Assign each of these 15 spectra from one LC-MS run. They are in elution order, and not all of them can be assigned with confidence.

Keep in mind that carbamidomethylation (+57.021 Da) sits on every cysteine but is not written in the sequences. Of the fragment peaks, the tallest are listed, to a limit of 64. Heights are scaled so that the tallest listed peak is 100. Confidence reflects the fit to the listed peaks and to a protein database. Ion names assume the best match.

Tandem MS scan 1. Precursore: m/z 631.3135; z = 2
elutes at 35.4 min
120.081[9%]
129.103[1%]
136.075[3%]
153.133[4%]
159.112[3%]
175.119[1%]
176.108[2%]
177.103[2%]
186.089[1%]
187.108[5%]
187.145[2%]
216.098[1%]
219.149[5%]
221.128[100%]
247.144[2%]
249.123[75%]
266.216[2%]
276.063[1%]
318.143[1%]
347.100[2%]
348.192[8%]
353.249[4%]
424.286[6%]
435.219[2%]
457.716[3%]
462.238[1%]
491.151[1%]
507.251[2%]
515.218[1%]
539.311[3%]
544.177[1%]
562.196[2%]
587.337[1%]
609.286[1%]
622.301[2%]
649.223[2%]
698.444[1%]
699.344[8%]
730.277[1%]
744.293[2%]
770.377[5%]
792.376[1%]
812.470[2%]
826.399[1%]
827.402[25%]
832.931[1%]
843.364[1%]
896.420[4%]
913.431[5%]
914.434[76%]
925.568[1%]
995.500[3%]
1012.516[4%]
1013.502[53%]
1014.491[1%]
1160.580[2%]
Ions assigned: [(153.133, "y1"), (266.216, "y2"), (353.249, "y3"), (424.286, "y4"), (539.311, "y5"), (699.344, "y6"), (770.377, "y7"), (827.402, "y8"), (914.434, "y9"), (457.716, "y9++"), (1013.502, "y10"), (507.251, "y10++"), (1160.580, "y11"), (249.123, "b2"), (348.192, "b3"), (435.219, "b4"), (896.420, "y9-H2O"), (995.500, "y10-H2O"), (221.128, "a2"), (622.301, "precursor-H2O++"), (159.112, "internal VS-CO"), (187.108, "internal VS"), (216.098, "internal SGA"), (219.149, "internal FV-CO"), (247.144, "internal FV"), (276.063, "internal CD"), (347.100, "internal ACD"), (120.081, "imm(F)"), (1014.491, "y10 isotope")]
Best candidate: TFVSGACDASIK[Label:13C(6)]
Probability: 99%

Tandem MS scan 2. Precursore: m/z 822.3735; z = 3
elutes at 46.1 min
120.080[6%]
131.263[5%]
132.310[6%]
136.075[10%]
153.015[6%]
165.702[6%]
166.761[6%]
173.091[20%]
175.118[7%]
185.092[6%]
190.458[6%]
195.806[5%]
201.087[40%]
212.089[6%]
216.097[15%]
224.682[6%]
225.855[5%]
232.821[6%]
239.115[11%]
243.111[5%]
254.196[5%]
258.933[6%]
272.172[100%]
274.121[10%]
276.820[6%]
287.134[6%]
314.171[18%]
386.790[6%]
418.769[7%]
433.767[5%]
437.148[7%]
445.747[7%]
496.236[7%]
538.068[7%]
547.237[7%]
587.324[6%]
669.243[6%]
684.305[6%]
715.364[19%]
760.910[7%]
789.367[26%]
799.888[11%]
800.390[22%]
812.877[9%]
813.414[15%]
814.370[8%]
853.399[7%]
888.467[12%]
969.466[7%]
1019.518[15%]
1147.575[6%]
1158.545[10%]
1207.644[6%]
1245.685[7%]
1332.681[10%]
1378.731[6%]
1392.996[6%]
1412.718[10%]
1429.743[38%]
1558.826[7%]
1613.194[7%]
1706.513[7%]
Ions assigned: [(175.118, "y1"), (272.172, "y2"), (547.237, "y4"), (274.121, "y4++"), (789.367, "y5"), (888.467, "y6"), (1019.518, "y7"), (1147.575, "y8"), (715.364, "y11++"), (853.399, "y13++"), (201.087, "b2"), (314.171, "b3"), (185.092, "y3-H2O++"), (173.091, "a2"), (216.097, "internal TN"), (243.111, "internal NQ"), (287.134, "internal TNA"), (437.148, "internal CFE"), (120.080, "imm(F)")]
Best candidate: AEITNACFEPANQMVK[GG]CDPR
Probability: 99%

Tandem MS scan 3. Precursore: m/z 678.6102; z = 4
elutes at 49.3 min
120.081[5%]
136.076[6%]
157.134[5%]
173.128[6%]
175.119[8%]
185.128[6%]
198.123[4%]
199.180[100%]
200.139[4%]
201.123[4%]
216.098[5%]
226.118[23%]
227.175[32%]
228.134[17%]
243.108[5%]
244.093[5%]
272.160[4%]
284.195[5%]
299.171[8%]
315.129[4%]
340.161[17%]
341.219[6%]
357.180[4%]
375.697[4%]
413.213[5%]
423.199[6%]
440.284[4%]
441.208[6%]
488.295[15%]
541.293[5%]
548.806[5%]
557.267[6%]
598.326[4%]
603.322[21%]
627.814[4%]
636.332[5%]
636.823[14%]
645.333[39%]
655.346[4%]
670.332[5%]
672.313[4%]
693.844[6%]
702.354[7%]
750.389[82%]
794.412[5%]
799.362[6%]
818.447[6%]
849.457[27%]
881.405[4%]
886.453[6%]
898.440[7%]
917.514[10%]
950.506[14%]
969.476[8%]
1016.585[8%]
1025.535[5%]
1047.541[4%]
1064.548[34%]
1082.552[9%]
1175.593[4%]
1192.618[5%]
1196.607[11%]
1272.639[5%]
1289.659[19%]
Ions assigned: [(175.119, "y1"), (488.295, "y3"), (603.322, "y4"), (750.389, "y5"), (375.697, "y5++"), (849.457, "y6"), (950.506, "y7"), (1064.548, "y8"), (1192.618, "y9"), (1289.659, "y10"), (645.333, "y10++"), (702.354, "y11++"), (794.412, "y13++"), (227.175, "b2"), (284.195, "b3"), (541.293, "b6"), (1025.535, "b9"), (598.326, "b11++"), (1272.639, "y10-NH3"), (636.332, "y10-H2O++"), (636.823, "y10-NH3++"), (693.844, "y11-NH3++"), (199.180, "a2"), (157.134, "internal AL-CO"), (173.128, "internal TV-CO"), (185.128, "internal AL"), (198.123, "internal PQ-CO"), (200.139, "internal QV-CO"), (201.123, "internal TV"), (216.098, "internal NT"), (226.118, "internal PQ"), (228.134, "internal QV"), (243.108, "internal NQ"), (244.093, "internal GDA"), (299.171, "internal QVA"), (315.129, "internal GDAA"), (340.161, "internal NPQ"), (357.180, "internal IGDA"), (413.213, "internal NQVA"), (441.208, "internal PQNT"), (120.081, "imm(F)")]
Best candidate: LIGDAAK[GG]NQVALNPQNTVFDAK[GG]R
Probability: 85%

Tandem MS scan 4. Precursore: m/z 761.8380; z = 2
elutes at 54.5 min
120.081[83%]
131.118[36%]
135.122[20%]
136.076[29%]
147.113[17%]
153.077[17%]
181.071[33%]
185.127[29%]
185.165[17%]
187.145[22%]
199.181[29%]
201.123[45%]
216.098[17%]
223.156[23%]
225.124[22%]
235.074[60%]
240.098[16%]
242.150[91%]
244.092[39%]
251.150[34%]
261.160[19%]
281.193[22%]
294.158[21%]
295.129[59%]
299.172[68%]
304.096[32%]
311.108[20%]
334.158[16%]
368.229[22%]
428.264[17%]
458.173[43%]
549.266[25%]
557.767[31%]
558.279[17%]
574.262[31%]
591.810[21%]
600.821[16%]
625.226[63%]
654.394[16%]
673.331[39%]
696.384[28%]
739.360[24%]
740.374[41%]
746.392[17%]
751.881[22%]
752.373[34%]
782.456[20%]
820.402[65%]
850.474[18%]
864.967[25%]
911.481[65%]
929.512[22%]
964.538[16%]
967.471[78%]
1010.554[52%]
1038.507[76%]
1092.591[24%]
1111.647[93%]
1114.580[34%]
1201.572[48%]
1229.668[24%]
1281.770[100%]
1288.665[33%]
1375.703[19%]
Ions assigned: [(185.127, "y1"), (574.262, "y4"), (673.331, "y5"), (820.402, "y6"), (967.471, "y7"), (1038.507, "y8"), (1201.572, "y9"), (235.074, "b2"), (304.096, "b3-H2O"), (120.081, "imm(F)"), (136.076, "imm(Y)")]
Best candidate: M[Oxidation]SSYAFFVQTCR[Label:13C(6)15N(4)]
Probability: 99%

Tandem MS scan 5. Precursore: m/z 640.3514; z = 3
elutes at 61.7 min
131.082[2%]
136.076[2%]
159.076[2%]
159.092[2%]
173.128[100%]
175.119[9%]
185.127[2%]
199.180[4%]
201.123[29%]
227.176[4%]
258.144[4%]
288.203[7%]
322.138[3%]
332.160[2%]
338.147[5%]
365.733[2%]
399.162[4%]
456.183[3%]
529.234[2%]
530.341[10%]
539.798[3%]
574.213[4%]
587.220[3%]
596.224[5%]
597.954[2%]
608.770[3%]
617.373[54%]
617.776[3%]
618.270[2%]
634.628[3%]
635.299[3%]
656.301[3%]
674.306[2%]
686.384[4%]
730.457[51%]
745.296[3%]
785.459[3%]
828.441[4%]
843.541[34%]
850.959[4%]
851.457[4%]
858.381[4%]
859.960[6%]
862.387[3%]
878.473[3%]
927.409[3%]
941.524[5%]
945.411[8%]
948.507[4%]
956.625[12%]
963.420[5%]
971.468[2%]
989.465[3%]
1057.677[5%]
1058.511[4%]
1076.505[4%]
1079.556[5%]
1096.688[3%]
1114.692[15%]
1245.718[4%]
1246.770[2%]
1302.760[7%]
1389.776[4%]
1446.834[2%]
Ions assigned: [(175.119, "y1"), (288.203, "y2"), (530.341, "y3"), (617.373, "y4"), (730.457, "y5"), (365.733, "y5++"), (843.541, "y6"), (956.625, "y7"), (1057.677, "y8"), (1114.692, "y9"), (1302.760, "y11"), (1389.776, "y12"), (859.960, "y17++"), (201.123, "b2"), (258.144, "b3"), (674.306, "b9"), (963.420, "b12"), (1076.505, "b13"), (1096.688, "y9-H2O"), (686.384, "y12-H2O++"), (850.959, "y17-H2O++"), (851.457, "y17-NH3++"), (656.301, "b9-H2O"), (945.411, "b12-H2O"), (173.128, "a2"), (131.082, "internal GT-CO"), (159.076, "internal GT"), (199.180, "internal LL-CO"), (227.176, "internal LL")]
Best candidate: SLGGGTGSGMGTLLISK[GG]IR
Probability: 75%
Alternatives: SLGGGTGSGMGTLLLSK[GG]IR 25%
The sequence fits with Ile and with Leu.

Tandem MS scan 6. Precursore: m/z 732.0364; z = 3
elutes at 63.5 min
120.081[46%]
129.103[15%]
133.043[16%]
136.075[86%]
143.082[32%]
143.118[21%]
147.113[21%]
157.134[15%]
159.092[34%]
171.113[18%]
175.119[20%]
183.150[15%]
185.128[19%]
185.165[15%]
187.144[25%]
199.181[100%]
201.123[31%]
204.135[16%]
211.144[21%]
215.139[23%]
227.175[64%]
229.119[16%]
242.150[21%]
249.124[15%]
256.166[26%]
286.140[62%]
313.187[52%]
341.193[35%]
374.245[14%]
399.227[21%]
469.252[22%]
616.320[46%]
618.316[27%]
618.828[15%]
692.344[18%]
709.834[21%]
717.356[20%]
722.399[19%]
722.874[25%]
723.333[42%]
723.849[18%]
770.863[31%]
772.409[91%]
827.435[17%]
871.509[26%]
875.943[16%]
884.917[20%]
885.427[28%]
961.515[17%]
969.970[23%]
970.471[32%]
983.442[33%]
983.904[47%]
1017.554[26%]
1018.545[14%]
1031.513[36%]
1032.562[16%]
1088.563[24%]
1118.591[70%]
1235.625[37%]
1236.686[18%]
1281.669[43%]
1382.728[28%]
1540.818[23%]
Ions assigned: [(147.113, "y1"), (204.135, "y2"), (341.193, "y3"), (469.252, "y4"), (616.320, "y5"), (772.409, "y7"), (1031.513, "y9"), (770.863, "y14++"), (884.917, "y16++"), (969.970, "y18++"), (143.082, "b2"), (256.166, "b3"), (313.187, "b4"), (129.103, "y1-H2O"), (242.150, "internal AIG"), (286.140, "internal GID"), (399.227, "internal IGID"), (120.081, "imm(F)"), (133.043, "imm(C(cam))"), (136.075, "imm(Y)"), (885.427, "y16++ isotope"), (970.471, "y18++ isotope")]
Best candidate: AAIGIDLGTTYSCVGVFQHGK
Probability: 99%

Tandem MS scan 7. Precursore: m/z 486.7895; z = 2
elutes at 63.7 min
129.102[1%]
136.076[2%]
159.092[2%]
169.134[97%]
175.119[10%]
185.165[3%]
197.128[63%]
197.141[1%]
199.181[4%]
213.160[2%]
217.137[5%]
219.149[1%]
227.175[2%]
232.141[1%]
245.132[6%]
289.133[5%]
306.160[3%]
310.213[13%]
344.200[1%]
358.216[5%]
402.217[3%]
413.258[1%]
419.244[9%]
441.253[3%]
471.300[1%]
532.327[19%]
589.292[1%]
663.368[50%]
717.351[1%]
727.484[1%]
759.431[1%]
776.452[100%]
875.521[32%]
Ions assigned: [(175.119, "y1"), (306.160, "y2"), (419.244, "y3"), (532.327, "y4"), (663.368, "y5"), (776.452, "y6"), (875.521, "y7"), (197.128, "b2"), (310.213, "b3"), (441.253, "b4"), (289.133, "y2-NH3"), (402.217, "y3-NH3"), (759.431, "y6-NH3"), (169.134, "a2"), (413.258, "a4"), (185.165, "internal VI-CO"), (199.181, "internal II-CO"), (213.160, "internal VI"), (217.137, "internal IM-CO"), (227.175, "internal II"), (245.132, "internal IM"), (344.200, "internal VIM"), (358.216, "internal IMI"), (471.300, "internal IMII")]
Best candidate: PVIMIIMR
Probability: 99%

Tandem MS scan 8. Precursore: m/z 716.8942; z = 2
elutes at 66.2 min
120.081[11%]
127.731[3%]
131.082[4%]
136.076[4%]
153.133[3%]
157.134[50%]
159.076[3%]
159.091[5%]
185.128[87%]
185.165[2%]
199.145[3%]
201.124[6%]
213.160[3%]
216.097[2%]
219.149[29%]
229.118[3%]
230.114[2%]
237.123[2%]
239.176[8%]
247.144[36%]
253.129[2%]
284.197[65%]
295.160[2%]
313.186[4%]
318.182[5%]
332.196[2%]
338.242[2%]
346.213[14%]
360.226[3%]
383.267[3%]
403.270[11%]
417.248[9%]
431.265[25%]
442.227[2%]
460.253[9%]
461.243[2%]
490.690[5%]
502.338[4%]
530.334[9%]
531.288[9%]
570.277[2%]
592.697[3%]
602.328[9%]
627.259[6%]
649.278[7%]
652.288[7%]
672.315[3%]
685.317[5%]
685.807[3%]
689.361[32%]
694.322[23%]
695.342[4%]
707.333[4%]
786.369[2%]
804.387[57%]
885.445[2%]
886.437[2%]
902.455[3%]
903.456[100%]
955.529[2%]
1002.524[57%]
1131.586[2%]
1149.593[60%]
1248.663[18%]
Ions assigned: [(313.186, "y2"), (460.253, "y3"), (531.288, "y4"), (602.328, "y5"), (689.361, "y6"), (804.387, "y7"), (903.456, "y8"), (1002.524, "y9"), (1149.593, "y10"), (185.128, "b2"), (284.197, "b3"), (431.265, "b4"), (530.334, "b5"), (1248.663, "b12"), (885.445, "y8-H2O"), (886.437, "y8-NH3"), (1131.586, "y10-H2O"), (955.529, "b10-H2O"), (157.134, "a2"), (403.270, "a4"), (502.338, "a5"), (131.082, "internal SA-CO"), (159.076, "internal SA"), (185.165, "internal IV-CO"), (199.145, "internal VV"), (213.160, "internal IV"), (219.149, "internal VF-CO"), (230.114, "internal SAA"), (247.144, "internal VF"), (346.213, "internal VFV"), (360.226, "internal IVF"), (461.243, "internal FVVD"), (120.081, "imm(F)")]
Best candidate: AIVFVVDSAAFQR[Label:13C(6)15N(4)]
Probability: 99%

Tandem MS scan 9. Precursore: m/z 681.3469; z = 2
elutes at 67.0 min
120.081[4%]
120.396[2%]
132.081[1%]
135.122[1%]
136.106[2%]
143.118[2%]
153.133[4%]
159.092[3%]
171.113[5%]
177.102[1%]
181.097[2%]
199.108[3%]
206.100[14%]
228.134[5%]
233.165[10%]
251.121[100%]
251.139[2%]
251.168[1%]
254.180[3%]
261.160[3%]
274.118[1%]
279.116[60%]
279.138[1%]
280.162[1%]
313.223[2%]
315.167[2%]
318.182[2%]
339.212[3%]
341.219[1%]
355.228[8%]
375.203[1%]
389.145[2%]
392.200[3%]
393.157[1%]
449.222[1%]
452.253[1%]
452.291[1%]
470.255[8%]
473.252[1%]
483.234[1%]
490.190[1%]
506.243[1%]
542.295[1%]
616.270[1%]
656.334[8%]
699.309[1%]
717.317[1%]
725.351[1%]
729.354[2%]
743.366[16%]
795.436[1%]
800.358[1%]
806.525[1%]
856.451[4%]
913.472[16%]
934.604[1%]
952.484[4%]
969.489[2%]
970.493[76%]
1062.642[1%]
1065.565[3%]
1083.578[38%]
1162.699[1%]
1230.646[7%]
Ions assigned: [(153.133, "y1"), (254.180, "y2"), (355.228, "y3"), (470.255, "y4"), (656.334, "y5"), (743.366, "y6"), (856.451, "y7"), (913.472, "y8"), (970.493, "y9"), (1083.578, "y10"), (542.295, "y10++"), (1230.646, "y11"), (279.116, "b2"), (392.200, "b3"), (449.222, "b4"), (506.243, "b5"), (135.122, "y1-H2O"), (136.106, "y1-NH3"), (725.351, "y6-H2O"), (952.484, "y9-H2O"), (1065.565, "y10-H2O"), (251.121, "a2"), (143.118, "internal IG-CO"), (171.113, "internal IG"), (228.134, "internal IGG"), (233.165, "internal FI-CO"), (261.160, "internal FI"), (274.118, "internal SW"), (315.167, "internal GGLS"), (318.182, "internal FIG"), (341.219, "internal IGGL"), (375.203, "internal FIGG"), (389.145, "internal SWD"), (490.190, "internal SWDT"), (120.081, "imm(F)"), (159.092, "imm(W)")]
Best candidate: MFIGGLSWDTTK[Label:13C(6)]
Probability: 99%

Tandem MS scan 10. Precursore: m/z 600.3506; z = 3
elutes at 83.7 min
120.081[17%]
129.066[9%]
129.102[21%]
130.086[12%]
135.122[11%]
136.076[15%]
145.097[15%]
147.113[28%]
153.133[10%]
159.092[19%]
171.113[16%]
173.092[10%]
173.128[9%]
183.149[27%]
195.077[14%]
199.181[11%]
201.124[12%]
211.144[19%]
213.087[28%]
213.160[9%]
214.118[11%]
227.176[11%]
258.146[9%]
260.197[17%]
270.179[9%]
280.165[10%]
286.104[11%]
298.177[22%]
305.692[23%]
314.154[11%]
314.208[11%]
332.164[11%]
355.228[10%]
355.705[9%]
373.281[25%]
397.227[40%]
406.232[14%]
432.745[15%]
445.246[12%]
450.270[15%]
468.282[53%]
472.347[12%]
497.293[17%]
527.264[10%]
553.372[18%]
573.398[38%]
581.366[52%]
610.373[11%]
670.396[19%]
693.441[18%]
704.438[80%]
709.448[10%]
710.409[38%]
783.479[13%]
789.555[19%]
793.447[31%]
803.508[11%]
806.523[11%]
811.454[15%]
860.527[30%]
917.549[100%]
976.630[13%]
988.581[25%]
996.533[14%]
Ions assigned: [(147.113, "y1"), (260.197, "y2"), (373.281, "y3"), (472.347, "y4"), (573.398, "y5"), (704.438, "y6"), (803.508, "y7"), (860.527, "y8"), (917.549, "y9"), (988.581, "y10"), (211.144, "b2"), (298.177, "b3"), (468.282, "b5"), (581.366, "b6"), (710.409, "b7"), (811.454, "b8"), (996.533, "b11"), (129.102, "y1-H2O"), (130.086, "y1-NH3"), (280.165, "b3-H2O"), (450.270, "b5-H2O"), (793.447, "b8-H2O"), (183.149, "a2"), (270.179, "a3"), (553.372, "a6"), (129.066, "internal AG"), (145.097, "internal TA-CO"), (171.113, "internal LG"), (173.092, "internal TA"), (173.128, "internal LS-CO"), (199.181, "internal LI-CO"), (201.124, "internal LS"), (213.160, "internal VL"), (214.118, "internal GGV"), (227.176, "internal LI"), (258.146, "internal SLG"), (314.154, "internal VMT-H2O"), (314.208, "internal LSL"), (332.164, "internal VMT"), (445.246, "internal MTVL")]
Best candidate: PLSLGIETAGGVMTVLIK
Probability: 99%

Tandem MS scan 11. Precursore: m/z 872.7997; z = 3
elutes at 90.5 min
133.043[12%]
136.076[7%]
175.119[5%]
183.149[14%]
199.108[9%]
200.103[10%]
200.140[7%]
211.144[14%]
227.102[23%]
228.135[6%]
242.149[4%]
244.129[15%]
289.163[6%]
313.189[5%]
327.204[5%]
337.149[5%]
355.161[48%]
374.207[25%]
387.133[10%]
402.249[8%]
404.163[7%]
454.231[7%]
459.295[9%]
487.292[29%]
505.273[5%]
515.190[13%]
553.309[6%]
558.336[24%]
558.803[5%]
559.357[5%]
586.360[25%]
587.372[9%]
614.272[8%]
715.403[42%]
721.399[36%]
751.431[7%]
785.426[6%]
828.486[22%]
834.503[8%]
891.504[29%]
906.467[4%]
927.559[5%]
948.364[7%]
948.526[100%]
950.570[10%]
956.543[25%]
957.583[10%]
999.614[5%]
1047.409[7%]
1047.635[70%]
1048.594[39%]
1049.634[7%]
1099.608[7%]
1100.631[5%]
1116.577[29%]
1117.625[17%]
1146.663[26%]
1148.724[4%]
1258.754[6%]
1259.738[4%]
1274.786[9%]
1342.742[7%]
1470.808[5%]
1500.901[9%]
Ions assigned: [(175.119, "y1"), (289.163, "y2"), (402.249, "y3"), (558.336, "y5"), (721.399, "y6"), (891.504, "y8"), (948.526, "y9"), (1146.663, "y11"), (211.144, "b2"), (374.207, "b3"), (487.292, "b4"), (586.360, "b5"), (715.403, "b6"), (828.486, "b7"), (956.543, "b8"), (1116.577, "b9"), (183.149, "a2"), (459.295, "a4"), (199.108, "internal PE-CO"), (200.140, "internal QV-CO"), (227.102, "internal PE"), (228.135, "internal QV"), (242.149, "internal IQ"), (313.189, "internal VVGG"), (327.204, "internal QVV"), (337.149, "internal PEQ-H2O"), (355.161, "internal PEQ"), (387.133, "internal CPE"), (454.231, "internal PEQV"), (505.273, "internal YLVE"), (515.190, "internal QCPE"), (133.043, "imm(C(cam))"), (136.076, "imm(Y)"), (587.372, "b5 isotope")]
Best candidate: PIYLVEIQCPEQVVGGIYGVLNR
Probability: 99%

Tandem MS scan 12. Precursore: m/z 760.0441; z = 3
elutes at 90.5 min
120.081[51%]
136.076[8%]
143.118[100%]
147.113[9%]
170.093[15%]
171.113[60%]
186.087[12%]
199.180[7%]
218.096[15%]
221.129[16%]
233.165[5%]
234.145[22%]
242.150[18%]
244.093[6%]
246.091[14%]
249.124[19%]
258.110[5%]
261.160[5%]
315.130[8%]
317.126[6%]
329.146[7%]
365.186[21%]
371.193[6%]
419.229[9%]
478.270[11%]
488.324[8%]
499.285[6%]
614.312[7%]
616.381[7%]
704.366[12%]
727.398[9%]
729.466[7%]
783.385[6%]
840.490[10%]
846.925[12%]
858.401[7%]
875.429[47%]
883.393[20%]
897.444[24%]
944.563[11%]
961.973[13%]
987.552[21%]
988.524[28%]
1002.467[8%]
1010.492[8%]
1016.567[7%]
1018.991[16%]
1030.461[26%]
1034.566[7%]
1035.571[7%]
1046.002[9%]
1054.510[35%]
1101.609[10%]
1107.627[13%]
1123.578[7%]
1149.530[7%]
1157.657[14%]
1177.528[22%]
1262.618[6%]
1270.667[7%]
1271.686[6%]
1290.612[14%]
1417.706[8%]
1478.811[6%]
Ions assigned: -
Best candidate: unknown

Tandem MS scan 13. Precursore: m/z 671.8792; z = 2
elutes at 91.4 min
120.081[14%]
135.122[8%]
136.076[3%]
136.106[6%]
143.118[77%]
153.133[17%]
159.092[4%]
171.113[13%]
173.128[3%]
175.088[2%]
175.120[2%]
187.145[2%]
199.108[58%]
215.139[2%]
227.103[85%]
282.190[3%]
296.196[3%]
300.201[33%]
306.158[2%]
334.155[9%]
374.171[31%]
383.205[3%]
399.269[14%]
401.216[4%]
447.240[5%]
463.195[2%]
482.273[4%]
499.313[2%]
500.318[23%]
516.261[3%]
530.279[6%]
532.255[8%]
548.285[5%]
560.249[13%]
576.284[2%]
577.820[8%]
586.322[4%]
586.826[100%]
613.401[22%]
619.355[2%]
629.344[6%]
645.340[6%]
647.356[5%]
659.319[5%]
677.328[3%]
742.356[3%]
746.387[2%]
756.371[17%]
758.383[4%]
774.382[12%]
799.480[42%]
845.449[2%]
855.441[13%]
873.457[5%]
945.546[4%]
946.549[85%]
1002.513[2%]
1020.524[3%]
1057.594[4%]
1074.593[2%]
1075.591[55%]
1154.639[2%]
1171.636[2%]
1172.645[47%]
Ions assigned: [(153.133, "y1"), (300.201, "y2"), (399.269, "y3"), (500.318, "y4"), (613.401, "y5"), (799.480, "y6"), (946.549, "y7"), (1075.591, "y8"), (1172.645, "y9"), (586.826, "y9++"), (171.113, "b2"), (135.122, "y1-H2O"), (136.106, "y1-NH3"), (282.190, "y2-H2O"), (1154.639, "y9-H2O"), (577.820, "y9-H2O++"), (143.118, "a2"), (187.145, "internal LT-CO"), (199.108, "internal PE-CO"), (215.139, "internal LT"), (227.103, "internal PE"), (306.158, "internal FW-CO"), (334.155, "internal FW"), (374.171, "internal PEF"), (383.205, "internal WLT-H2O"), (401.216, "internal WLT"), (447.240, "internal FWL"), (463.195, "internal EFW"), (548.285, "internal FWLT"), (560.249, "internal PEFW"), (576.284, "internal EFWL"), (774.382, "internal PEFWLT"), (120.081, "imm(F)"), (159.092, "imm(W)")]
Best candidate: GIPEFWLTVFK[Label:13C(6)]
Probability: 99%

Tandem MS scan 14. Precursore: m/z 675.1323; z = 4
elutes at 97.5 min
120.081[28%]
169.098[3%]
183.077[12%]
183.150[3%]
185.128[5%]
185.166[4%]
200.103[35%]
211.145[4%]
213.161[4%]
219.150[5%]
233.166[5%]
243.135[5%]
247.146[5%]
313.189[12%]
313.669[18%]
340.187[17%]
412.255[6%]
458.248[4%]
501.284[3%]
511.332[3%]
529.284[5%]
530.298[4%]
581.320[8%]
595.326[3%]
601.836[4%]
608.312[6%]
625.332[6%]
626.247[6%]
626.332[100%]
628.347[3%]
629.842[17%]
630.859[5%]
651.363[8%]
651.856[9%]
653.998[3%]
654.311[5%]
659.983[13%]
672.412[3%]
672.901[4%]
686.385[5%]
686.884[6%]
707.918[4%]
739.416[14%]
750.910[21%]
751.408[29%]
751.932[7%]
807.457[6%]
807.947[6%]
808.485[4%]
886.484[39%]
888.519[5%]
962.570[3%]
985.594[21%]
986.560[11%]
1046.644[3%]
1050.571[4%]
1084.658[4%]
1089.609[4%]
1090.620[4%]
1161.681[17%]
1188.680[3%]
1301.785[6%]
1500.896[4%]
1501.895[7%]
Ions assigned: [(185.128, "y1"), (458.248, "y3"), (529.284, "y4"), (626.332, "y5"), (313.669, "y5++"), (739.416, "y6"), (886.484, "y7"), (200.103, "b2"), (313.189, "b3"), (412.255, "b4"), (511.332, "b5"), (581.320, "b11++"), (629.842, "b12++"), (686.385, "b13++"), (750.910, "b14++"), (807.457, "b15++"), (183.077, "b2-NH3"), (169.098, "internal PA"), (183.150, "internal PI-CO"), (185.166, "internal LV-CO"), (211.145, "internal PI"), (213.161, "internal LV"), (219.150, "internal VF-CO"), (243.135, "internal IE"), (247.146, "internal VF"), (340.187, "internal PIE"), (120.081, "imm(F)"), (686.884, "b13++ isotope"), (751.408, "b14++ isotope"), (807.947, "b15++ isotope")]
Best candidate: AQLVVIAHDVDPIELVVFLPALCR[Label:13C(6)15N(4)]
Probability: 99%

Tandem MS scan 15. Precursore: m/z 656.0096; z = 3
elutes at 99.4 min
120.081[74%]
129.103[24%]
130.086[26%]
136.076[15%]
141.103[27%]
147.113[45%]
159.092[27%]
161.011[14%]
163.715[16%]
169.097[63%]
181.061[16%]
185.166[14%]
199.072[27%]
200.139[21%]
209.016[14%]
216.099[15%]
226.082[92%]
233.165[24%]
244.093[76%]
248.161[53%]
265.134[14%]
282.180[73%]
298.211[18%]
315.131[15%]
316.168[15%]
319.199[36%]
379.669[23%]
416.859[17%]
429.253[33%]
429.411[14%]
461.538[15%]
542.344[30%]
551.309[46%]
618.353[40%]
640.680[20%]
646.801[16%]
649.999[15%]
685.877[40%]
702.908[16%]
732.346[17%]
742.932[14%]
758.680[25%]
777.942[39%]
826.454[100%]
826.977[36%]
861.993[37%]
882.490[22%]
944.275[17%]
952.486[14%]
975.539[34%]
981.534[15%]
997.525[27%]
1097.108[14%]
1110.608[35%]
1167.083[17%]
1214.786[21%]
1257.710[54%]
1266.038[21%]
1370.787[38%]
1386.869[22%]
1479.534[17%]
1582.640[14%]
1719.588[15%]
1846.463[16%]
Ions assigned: [(147.113, "y1"), (248.161, "y2"), (319.199, "y3"), (618.353, "y6"), (685.877, "y12++"), (777.942, "y14++"), (826.454, "y15++"), (551.309, "y15+++"), (861.993, "y16++"), (244.093, "b2"), (315.131, "b3"), (129.103, "y1-H2O"), (130.086, "y1-NH3"), (226.082, "b2-H2O"), (216.099, "a2"), (649.999, "precursor-H2O+++"), (141.103, "internal AP-CO"), (169.097, "internal AP"), (282.180, "internal PAI"), (298.211, "internal AII"), (542.344, "internal PAIIF"), (120.081, "imm(F)")]
Best candidate: ENAPAIIFIDEIDAIATK with a sodium ion in place of a proton (+21.982 Da); the site is not settled
Probability: 90%

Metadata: The sample was taken from Homo sapiens. The study asks how the E3 ligase adaptor ASB11 controls purinosome formation through ubiquitination of the purine synthesis enzyme PAICS. Cells overexpressing ASB11 (heavy SILAC) or an empty vector (light SILAC) were treated with MG132 and mixed, and ubiquitinated peptides were enriched to map ASB11 substrates. Sample conditions: material: kidney cells; treatment: proteasome inhibitor MG132; dose: 1 mM; time: 16 hours; medium: SILAC DMEM with 10% dialyzed fetal bovine serum; extract: K-ε-GG ubiquitin remnant peptide enrichment; method: SILAC (heavy Arg10/Lys6 vs light), Orbitrap Elite; silac mix: ASB11 overexpression (heavy) vs empty vector (light). The digestion used trypsin. Note that fragmentation was by HCD.